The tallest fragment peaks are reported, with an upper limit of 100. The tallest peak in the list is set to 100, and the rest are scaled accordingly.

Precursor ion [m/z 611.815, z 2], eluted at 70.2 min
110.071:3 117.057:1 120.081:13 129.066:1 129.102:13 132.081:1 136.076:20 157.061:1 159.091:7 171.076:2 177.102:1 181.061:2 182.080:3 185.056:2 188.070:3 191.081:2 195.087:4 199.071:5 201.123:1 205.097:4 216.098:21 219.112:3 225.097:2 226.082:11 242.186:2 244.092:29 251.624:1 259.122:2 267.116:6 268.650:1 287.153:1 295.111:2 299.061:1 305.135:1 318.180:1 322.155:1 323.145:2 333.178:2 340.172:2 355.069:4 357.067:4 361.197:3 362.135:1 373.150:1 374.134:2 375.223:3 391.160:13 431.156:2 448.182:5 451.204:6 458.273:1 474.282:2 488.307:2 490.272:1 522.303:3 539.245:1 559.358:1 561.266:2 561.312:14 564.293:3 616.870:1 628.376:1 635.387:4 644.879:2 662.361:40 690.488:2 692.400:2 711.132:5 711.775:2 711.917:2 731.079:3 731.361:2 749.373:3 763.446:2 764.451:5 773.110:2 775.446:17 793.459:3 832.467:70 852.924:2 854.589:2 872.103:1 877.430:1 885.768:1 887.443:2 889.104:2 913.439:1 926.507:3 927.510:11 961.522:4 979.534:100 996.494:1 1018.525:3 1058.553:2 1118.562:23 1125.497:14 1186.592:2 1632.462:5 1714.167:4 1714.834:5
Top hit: NEFGLTSLRW, probability 0.99
Mods: none | Chemical formula: C56H83N15O16 | Bond coverage: 8 of 9 | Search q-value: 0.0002 | Protein match: Protein HEG homolog 1 (HEG1, Q9ULI3) | Measured neutral mass: 1221.615 Da | Order not fixed by the main ion series: N1-E2
What each peak is:
imm(F)	120.08
imm(W)	159.09
int SL	201.12
y1	205.10
a2	216.10
b2-H2O	226.08
b2	244.09
int FGL	318.18
y2	361.20
b3-H2O	373.15
b3-NH3	374.13
b3	391.16
b4-NH3	431.16
b4	448.18
int TSLR	458.27
y3	474.28
y8++	490.27
b5	561.27
y4	561.31
y5	662.36
y6	775.45
y7	832.47
y8-H2O	961.52
y8	979.53
b9	1018.53

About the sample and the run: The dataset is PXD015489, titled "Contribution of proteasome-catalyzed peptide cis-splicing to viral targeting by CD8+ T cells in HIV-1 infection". The sample was obtained from Homo sapiens. Recorded for this sample: strain: C8166; material: T cell line cells; treatment: uninfected; extract: HLA class I-bound peptides (W6/32 immunoprecipitation). Was there a digestion step? No, the peptides were measured without protease treatment. Spectra were acquired on Orbitrap Fusion Lumos.